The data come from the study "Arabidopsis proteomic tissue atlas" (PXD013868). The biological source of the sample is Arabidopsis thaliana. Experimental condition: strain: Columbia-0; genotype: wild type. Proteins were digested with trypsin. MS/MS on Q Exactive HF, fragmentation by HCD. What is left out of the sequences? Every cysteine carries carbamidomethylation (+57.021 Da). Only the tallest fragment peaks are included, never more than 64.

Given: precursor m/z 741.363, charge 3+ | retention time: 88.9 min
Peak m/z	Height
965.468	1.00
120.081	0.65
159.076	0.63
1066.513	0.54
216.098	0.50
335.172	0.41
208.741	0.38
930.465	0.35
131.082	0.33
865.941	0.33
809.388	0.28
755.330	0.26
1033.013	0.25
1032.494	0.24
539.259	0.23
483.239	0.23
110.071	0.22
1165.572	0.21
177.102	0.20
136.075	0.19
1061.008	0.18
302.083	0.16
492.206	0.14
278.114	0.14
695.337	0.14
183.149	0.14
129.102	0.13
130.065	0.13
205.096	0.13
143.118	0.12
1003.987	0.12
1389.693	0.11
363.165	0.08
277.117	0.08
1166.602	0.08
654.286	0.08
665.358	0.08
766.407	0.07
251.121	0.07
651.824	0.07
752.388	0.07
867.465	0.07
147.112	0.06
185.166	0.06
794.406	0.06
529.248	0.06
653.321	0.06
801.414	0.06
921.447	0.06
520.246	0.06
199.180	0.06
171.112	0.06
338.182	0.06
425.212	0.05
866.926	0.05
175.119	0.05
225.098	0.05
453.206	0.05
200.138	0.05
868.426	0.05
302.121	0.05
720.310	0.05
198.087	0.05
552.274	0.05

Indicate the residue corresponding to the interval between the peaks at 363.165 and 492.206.
Peak-to-peak difference 129.041; matches glutamate (E), residue mass 129.043.

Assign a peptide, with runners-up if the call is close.
TGGFELDISHVTPLTDNYSR, probability 99%

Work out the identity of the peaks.
110.07 imm H, 120.08 imm F, 131.08 a2, 136.08 imm Y, 159.08 b2, 175.12 y1, 177.10 int GF-CO, 198.09 b3-H2O, 205.10 int GF, 216.10 b3, 225.10 int SH, 277.12 int FE, 278.11 int NY, 335.17 a4, 338.18 int ISH, 363.17 b4, 425.21 y3, 453.21 int DISH, 483.24 y8²⁺, 492.21 b5, 520.25 b10-H2O²⁺, 529.25 b10²⁺, 539.26 y4, 651.82 y11²⁺, 654.29 y5, 695.34 y12²⁺, 720.31 b7, 755.33 y6, 809.39 y14²⁺, 865.94 y15²⁺, 868.43 y7, 921.45 y16-H2O²⁺, 930.47 y16²⁺, 965.47 y8, 1003.99 y17²⁺, 1032.49 y18²⁺, 1061.01 y19²⁺, 1066.51 y9, 1165.57 y10, 1389.69 y12

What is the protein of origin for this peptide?
Nuclear pore complex protein NUP96 (NUP96, Q8LLD0), residues 342 to 361 (shared; other genes: 3).

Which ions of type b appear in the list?
b2, b3, b4, b5, b7 and b10.